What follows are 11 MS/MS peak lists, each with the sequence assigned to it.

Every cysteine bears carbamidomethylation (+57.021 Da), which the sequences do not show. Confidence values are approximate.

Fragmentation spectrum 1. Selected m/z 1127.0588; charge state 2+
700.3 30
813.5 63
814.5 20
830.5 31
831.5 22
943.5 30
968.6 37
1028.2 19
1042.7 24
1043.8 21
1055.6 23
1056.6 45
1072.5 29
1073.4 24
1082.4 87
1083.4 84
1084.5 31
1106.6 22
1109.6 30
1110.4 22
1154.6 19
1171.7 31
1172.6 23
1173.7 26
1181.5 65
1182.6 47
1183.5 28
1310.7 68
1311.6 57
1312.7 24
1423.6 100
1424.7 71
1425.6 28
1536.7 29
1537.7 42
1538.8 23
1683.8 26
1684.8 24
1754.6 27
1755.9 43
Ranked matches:
* IDGNVAFILEVNCQTDFVAK [0.90]
Theoretical neutral mass: 2252.1147 Da | Explained intensity: 64% | Order not shown by the fragments: I1-V5, C13-K20
Peaks accounted for:
700.3 30 b7-NH3
813.5 63 b8-NH3
814.5 20 b8-NH3 isotope
830.5 31 b8
831.5 22 unknown
943.5 30 b9
968.6 37 y8
1028.2 19 unknown
1042.7 24 unknown
1043.8 21 unknown
1055.6 23 b10-NH3
1056.6 45 unknown
1072.5 29 b10
1073.4 24 b10 isotope
1082.4 87 y9
1083.4 84 unknown
1084.5 31 unknown
1106.6 22 unknown
1109.6 30 unknown
1110.4 22 unknown
1154.6 19 b11-NH3
1171.7 31 b11
1172.6 23 b11 isotope
1173.7 26 unknown
1181.5 65 y10
1182.6 47 y10 isotope
1183.5 28 unknown
1310.7 68 y11
1311.6 57 y11 isotope
1312.7 24 unknown
1423.6 100 y12
1424.7 71 y12 isotope
1425.6 28 unknown
1536.7 29 y13
1537.7 42 unknown
1538.8 23 unknown
1683.8 26 y14
1684.8 24 y14 isotope
1754.6 27 y15
1755.9 43 unknown

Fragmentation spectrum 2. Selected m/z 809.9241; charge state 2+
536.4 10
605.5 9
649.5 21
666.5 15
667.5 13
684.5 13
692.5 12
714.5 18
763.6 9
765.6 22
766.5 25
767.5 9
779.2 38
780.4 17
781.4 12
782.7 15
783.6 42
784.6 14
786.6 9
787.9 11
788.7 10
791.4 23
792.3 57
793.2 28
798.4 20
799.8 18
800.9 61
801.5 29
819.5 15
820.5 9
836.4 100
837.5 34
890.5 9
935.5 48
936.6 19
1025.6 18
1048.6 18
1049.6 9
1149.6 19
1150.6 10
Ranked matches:
* QVELTLVGSSTELDK [0.99]
Theoretical neutral mass: 1617.8461 Da | Explained intensity: 60% | Order not shown by the fragments: Q1-L4, T11-K15
Peaks accounted for:
536.4 10 unknown
605.5 9 y5
649.5 21 unknown
666.5 15 b6-H2O
667.5 13 unknown
684.5 13 b6
692.5 12 y6
714.5 18 unknown
763.6 9 unknown
765.6 22 b7-H2O
766.5 25 b7-NH3
767.5 9 b7-NH3 isotope
779.2 38 y7
780.4 17 y7 isotope
781.4 12 unknown
782.7 15 unknown
783.6 42 b7
784.6 14 b7 isotope
786.6 9 unknown
787.9 11 unknown
788.7 10 unknown
791.4 23 unknown
792.3 57 unknown
793.2 28 unknown
798.4 20 unknown
799.8 18 unknown
800.9 61 parent-H2O++
801.5 29 unknown
819.5 15 unknown
820.5 9 unknown
836.4 100 y8
837.5 34 y8 isotope
890.5 9 unknown
935.5 48 y9
936.6 19 y9 isotope
1025.6 18 unknown
1048.6 18 y10
1049.6 9 y10 isotope
1149.6 19 y11
1150.6 10 y11 isotope

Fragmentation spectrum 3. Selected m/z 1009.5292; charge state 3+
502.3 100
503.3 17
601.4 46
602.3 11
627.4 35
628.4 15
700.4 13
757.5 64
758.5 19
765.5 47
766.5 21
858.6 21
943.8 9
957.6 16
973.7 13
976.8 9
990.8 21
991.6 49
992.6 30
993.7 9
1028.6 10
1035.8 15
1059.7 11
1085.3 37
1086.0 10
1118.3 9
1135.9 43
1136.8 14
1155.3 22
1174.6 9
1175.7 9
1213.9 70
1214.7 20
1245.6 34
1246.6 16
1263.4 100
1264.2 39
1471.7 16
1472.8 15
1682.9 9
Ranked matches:
* (pyro)-QAGIALAGGHSIDAPEPIFGLAVTGVVPTER [0.90]
Theoretical neutral mass: 3025.5873 Da | Explained intensity: 66% | Order not shown by the fragments: Q1-I12, P15-E16, P17-G20, P28-R31
Peaks accounted for:
502.3 100 y4
503.3 17 y4 isotope
601.4 46 y5
602.3 11 y5 isotope
627.4 35 unknown
628.4 15 unknown
700.4 13 y6
757.5 64 y7
758.5 19 y7 isotope
765.5 47 unknown
766.5 21 unknown
858.6 21 y8
943.8 9 b20++
957.6 16 y9
973.7 13 unknown
976.8 9 unknown
990.8 21 unknown
991.6 49 unknown
992.6 30 unknown
993.7 9 unknown
1028.6 10 y10
1035.8 15 b22++
1059.7 11 b12
1085.3 37 b23++
1086.0 10 unknown
1118.3 9 unknown
1135.9 43 b24++
1136.8 14 unknown
1155.3 22 b25-H2O++
1174.6 9 b13
1175.7 9 unknown
1213.9 70 b26++
1214.7 20 unknown
1245.6 34 b14
1246.6 16 b14 isotope
1263.4 100 b27++
1264.2 39 unknown
1471.7 16 b16
1472.8 15 b16 isotope
1682.9 9 unknown

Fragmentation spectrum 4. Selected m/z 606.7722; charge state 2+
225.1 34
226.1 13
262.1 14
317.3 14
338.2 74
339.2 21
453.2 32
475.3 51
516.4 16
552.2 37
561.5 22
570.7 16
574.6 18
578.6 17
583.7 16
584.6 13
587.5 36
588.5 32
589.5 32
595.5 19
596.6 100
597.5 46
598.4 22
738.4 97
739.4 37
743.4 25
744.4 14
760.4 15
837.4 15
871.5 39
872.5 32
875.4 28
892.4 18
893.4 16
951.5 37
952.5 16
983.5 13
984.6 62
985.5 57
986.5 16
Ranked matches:
* NM(ox)NVWVDYR [0.99]
Theoretical neutral mass: 1211.5393 Da | Explained intensity: 40% | Order not shown by the fragments: N1-M2, Y8-R9
Peaks accounted for:
225.1 34 unknown
226.1 13 unknown
262.1 14 b2
317.3 14 unknown
338.2 74 y2
339.2 21 unknown
453.2 32 y3
475.3 51 b4
516.4 16 unknown
552.2 37 y4
561.5 22 unknown
570.7 16 unknown
574.6 18 unknown
578.6 17 unknown
583.7 16 unknown
584.6 13 unknown
587.5 36 unknown
588.5 32 unknown
589.5 32 unknown
595.5 19 unknown
596.6 100 unknown
597.5 46 unknown
598.4 22 unknown
738.4 97 y5
739.4 37 y5 isotope
743.4 25 b6-NH3
744.4 14 b6-NH3 isotope
760.4 15 b6
837.4 15 y6
871.5 39 unknown
872.5 32 unknown
875.4 28 b7
892.4 18 unknown
893.4 16 unknown
951.5 37 y7
952.5 16 y7 isotope
983.5 13 unknown
984.6 62 unknown
985.5 57 unknown
986.5 16 unknown

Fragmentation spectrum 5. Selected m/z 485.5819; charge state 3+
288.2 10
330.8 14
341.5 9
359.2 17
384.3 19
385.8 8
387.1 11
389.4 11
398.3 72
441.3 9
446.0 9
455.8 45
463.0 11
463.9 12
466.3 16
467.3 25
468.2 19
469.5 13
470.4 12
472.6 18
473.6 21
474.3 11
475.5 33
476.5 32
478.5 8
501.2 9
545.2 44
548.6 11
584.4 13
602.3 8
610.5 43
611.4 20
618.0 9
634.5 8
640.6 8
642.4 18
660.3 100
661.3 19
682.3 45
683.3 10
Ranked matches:
* SHVINMLDGEALR [0.99]
Theoretical neutral mass: 1453.7347 Da | Explained intensity: 48% | Order not shown by the fragments: S1-M6, G9-E10, L12-R13
Peaks accounted for:
288.2 10 y2
330.8 14 y6++
341.5 9 unknown
359.2 17 y3
384.3 19 unknown
385.8 8 unknown
387.1 11 y7++
389.4 11 unknown
398.3 72 b7++
441.3 9 unknown
446.0 9 unknown
455.8 45 b8++
463.0 11 unknown
463.9 12 unknown
466.3 16 unknown
467.3 25 unknown
468.2 19 unknown
469.5 13 unknown
470.4 12 unknown
472.6 18 unknown
473.6 21 unknown
474.3 11 unknown
475.5 33 unknown
476.5 32 unknown
478.5 8 unknown
501.2 9 unknown
545.2 44 y5
548.6 11 unknown
584.4 13 b11++
602.3 8 unknown
610.5 43 unknown
611.4 20 unknown
618.0 9 unknown
634.5 8 unknown
640.6 8 unknown
642.4 18 unknown
660.3 100 y6
661.3 19 y6 isotope
682.3 45 b6
683.3 10 b6 isotope

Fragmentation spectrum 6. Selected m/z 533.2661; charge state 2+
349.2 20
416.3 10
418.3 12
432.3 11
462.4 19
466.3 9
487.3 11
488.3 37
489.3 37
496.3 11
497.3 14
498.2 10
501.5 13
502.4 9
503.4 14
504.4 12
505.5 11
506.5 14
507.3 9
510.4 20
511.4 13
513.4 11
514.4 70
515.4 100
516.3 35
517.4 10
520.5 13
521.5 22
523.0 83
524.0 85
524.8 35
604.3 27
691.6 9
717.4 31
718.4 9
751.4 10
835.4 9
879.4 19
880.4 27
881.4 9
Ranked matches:
* NAYLTAEQR [0.99]
Theoretical neutral mass: 1064.5251 Da | Explained intensity: 27% | Order not shown by the fragments: N1-A2, E7-R9
Peaks accounted for:
349.2 20 b3
416.3 10 unknown
418.3 12 unknown
432.3 11 y3
462.4 19 b4
466.3 9 unknown
487.3 11 unknown
488.3 37 unknown
489.3 37 unknown
496.3 11 unknown
497.3 14 unknown
498.2 10 unknown
501.5 13 unknown
502.4 9 unknown
503.4 14 y4
504.4 12 unknown
505.5 11 unknown
506.5 14 unknown
507.3 9 unknown
510.4 20 unknown
511.4 13 unknown
513.4 11 unknown
514.4 70 unknown
515.4 100 unknown
516.3 35 unknown
517.4 10 unknown
520.5 13 unknown
521.5 22 unknown
523.0 83 unknown
524.0 85 parent-H2O++
524.8 35 unknown
604.3 27 y5
691.6 9 unknown
717.4 31 y6
718.4 9 y6 isotope
751.4 10 unknown
835.4 9 unknown
879.4 19 unknown
880.4 27 y7
881.4 9 y7 isotope

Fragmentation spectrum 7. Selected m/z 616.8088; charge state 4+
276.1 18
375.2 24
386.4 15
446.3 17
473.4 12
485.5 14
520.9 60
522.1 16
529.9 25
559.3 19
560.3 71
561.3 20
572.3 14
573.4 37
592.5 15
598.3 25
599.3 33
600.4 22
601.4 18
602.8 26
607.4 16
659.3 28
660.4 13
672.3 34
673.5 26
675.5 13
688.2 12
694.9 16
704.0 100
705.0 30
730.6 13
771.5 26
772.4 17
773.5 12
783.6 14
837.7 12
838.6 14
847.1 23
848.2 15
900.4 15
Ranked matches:
* VDTGSVLVESAGETMTDIVNAVTR [0.99]
Theoretical neutral mass: 2463.2163 Da | Explained intensity: 46% | Order not shown by the fragments: V1-V6, S10-A11, E13-D17, T23-R24
Peaks accounted for:
276.1 18 y2
375.2 24 y3
386.4 15 unknown
446.3 17 y4
473.4 12 unknown
485.5 14 unknown
520.9 60 unknown
522.1 16 unknown
529.9 25 unknown
559.3 19 b6
560.3 71 y5
561.3 20 y5 isotope
572.3 14 unknown
573.4 37 unknown
592.5 15 unknown
598.3 25 unknown
599.3 33 unknown
600.4 22 unknown
601.4 18 unknown
602.8 26 unknown
607.4 16 unknown
659.3 28 y6
660.4 13 y6 isotope
672.3 34 b7
673.5 26 unknown
675.5 13 y12++
688.2 12 unknown
694.9 16 unknown
704.0 100 y13++
705.0 30 unknown
730.6 13 unknown
771.5 26 b8
772.4 17 y7
773.5 12 unknown
783.6 14 unknown
837.7 12 unknown
838.6 14 unknown
847.1 23 b17++ or y16++
848.2 15 unknown
900.4 15 b9

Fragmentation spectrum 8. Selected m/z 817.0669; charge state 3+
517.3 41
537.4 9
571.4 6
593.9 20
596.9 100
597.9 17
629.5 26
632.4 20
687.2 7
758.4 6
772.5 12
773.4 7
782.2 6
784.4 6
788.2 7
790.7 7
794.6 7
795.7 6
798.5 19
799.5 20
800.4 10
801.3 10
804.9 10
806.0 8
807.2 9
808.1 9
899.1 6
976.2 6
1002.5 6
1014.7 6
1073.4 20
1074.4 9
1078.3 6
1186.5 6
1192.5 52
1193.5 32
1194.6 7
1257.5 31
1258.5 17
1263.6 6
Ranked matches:
* ELTGVAGCDVAIAPPEM(ox)YIDLAK [0.90]
Theoretical neutral mass: 2448.1916 Da | Explained intensity: 59% | Order not shown by the fragments: E1-A6, G7-C8, D9-A11, P14-K23
Peaks accounted for:
517.3 41 unknown
537.4 9 b11++
571.4 6 b6
593.9 20 b12++
596.9 100 y10++
597.9 17 unknown
629.5 26 b13++
632.4 20 y11++
687.2 7 unknown
758.4 6 unknown
772.5 12 unknown
773.4 7 unknown
782.2 6 unknown
784.4 6 unknown
788.2 7 b8
790.7 7 unknown
794.6 7 unknown
795.7 6 unknown
798.5 19 unknown
799.5 20 unknown
800.4 10 unknown
801.3 10 unknown
804.9 10 unknown
806.0 8 unknown
807.2 9 unknown
808.1 9 unknown
899.1 6 unknown
976.2 6 unknown
1002.5 6 unknown
1014.7 6 unknown
1073.4 20 b11
1074.4 9 b11 isotope
1078.3 6 unknown
1186.5 6 b12
1192.5 52 y10
1193.5 32 y10 isotope
1194.6 7 unknown
1257.5 31 b13
1258.5 17 b13 isotope
1263.6 6 y11

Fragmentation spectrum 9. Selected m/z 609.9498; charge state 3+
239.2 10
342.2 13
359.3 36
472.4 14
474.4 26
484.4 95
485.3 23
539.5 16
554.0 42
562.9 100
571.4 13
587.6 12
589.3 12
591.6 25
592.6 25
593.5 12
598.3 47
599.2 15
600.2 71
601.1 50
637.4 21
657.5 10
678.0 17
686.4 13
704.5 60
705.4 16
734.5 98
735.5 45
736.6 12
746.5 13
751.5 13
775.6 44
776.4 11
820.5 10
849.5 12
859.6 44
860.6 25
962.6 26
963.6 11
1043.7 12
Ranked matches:
* FIDQSISANTNYDPSR [0.90]
Theoretical neutral mass: 1826.8435 Da | Explained intensity: 29% | Order not shown by the fragments: F1-I6, S7-T10, P14-R16
Peaks accounted for:
239.2 10 unknown
342.2 13 y3-NH3
359.3 36 y3
472.4 14 unknown
474.4 26 y4
484.4 95 unknown
485.3 23 unknown
539.5 16 b10++
554.0 42 unknown
562.9 100 y10++
571.4 13 unknown
587.6 12 b11-H2O++
589.3 12 unknown
591.6 25 unknown
592.6 25 unknown
593.5 12 unknown
598.3 47 unknown
599.2 15 unknown
600.2 71 unknown
601.1 50 unknown
637.4 21 y5
657.5 10 unknown
678.0 17 b12++
686.4 13 b6-H2O
704.5 60 b6
705.4 16 b6 isotope
734.5 98 unknown
735.5 45 unknown
736.6 12 unknown
746.5 13 unknown
751.5 13 y6
775.6 44 unknown
776.4 11 unknown
820.5 10 unknown
849.5 12 unknown
859.6 44 unknown
860.6 25 unknown
962.6 26 unknown
963.6 11 unknown
1043.7 12 unknown

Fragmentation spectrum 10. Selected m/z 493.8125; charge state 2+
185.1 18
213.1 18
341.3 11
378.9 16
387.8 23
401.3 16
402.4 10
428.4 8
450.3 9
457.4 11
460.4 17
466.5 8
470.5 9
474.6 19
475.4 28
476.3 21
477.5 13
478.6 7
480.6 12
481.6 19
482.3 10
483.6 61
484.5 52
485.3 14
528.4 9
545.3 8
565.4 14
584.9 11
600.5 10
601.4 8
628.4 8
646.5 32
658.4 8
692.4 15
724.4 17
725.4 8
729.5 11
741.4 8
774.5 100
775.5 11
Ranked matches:
* LVQSVSLLK [0.95]
Theoretical neutral mass: 985.6172 Da | Explained intensity: 35% | Order not shown by the fragments: L1-V2, S6-K9
Peaks accounted for:
185.1 18 a2
213.1 18 b2
341.3 11 b3
378.9 16 unknown
387.8 23 y7++
401.3 16 unknown
402.4 10 unknown
428.4 8 b4
450.3 9 unknown
457.4 11 unknown
460.4 17 y4
466.5 8 unknown
470.5 9 unknown
474.6 19 unknown
475.4 28 unknown
476.3 21 unknown
477.5 13 unknown
478.6 7 unknown
480.6 12 unknown
481.6 19 unknown
482.3 10 unknown
483.6 61 unknown
484.5 52 unknown
485.3 14 unknown
528.4 9 unknown
545.3 8 unknown
565.4 14 unknown
584.9 11 unknown
600.5 10 unknown
601.4 8 unknown
628.4 8 y6-H2O
646.5 32 y6
658.4 8 unknown
692.4 15 unknown
724.4 17 unknown
725.4 8 unknown
729.5 11 unknown
741.4 8 unknown
774.5 100 y7
775.5 11 y7 isotope

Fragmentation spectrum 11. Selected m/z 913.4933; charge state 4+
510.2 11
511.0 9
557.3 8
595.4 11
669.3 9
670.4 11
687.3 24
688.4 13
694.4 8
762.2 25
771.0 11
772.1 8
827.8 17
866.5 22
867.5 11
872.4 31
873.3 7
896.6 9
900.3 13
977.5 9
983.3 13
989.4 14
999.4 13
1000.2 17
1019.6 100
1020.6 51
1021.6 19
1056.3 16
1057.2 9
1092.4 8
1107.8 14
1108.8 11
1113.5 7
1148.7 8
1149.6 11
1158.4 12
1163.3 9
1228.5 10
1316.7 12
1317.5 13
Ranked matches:
* QFNIALPAQTLETLIPHVQVTSTEPDLVSFLTK [0.90]
Theoretical neutral mass: 3649.9607 Da | Explained intensity: 50% | Order not shown by the fragments: Q1-L6, P7-E12, T13-L14, P16-V20, S22-T23, P25-L27, S29-K33
Peaks accounted for:
510.2 11 unknown
511.0 9 unknown
557.3 8 b5-NH3
595.4 11 y5
669.3 9 b6-H2O or y12++
670.4 11 b6-NH3
687.3 24 b6
688.4 13 b6 isotope
694.4 8 y6
762.2 25 unknown
771.0 11 unknown
772.1 8 unknown
827.8 17 unknown
866.5 22 unknown
867.5 11 unknown
872.4 31 unknown
873.3 7 unknown
896.6 9 unknown
900.3 13 unknown
977.5 9 unknown
983.3 13 unknown
989.4 14 unknown
999.4 13 y18++
1000.2 17 unknown
1019.6 100 y9
1020.6 51 y9 isotope
1021.6 19 unknown
1056.3 16 y19++
1057.2 9 unknown
1092.4 8 unknown
1107.8 14 b20++
1108.8 11 unknown
1113.5 7 unknown
1148.7 8 y10
1149.6 11 unknown
1158.4 12 b21++
1163.3 9 y21++
1228.5 10 unknown
1316.7 12 b24++
1317.5 13 unknown

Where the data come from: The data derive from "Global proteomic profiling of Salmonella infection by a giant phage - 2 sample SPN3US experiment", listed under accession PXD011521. Enzyme used for proteolysis: trypsin. Run on LTQ Orbitrap Velos. Fragment masses are of low resolution, good to about 0.5 m/z.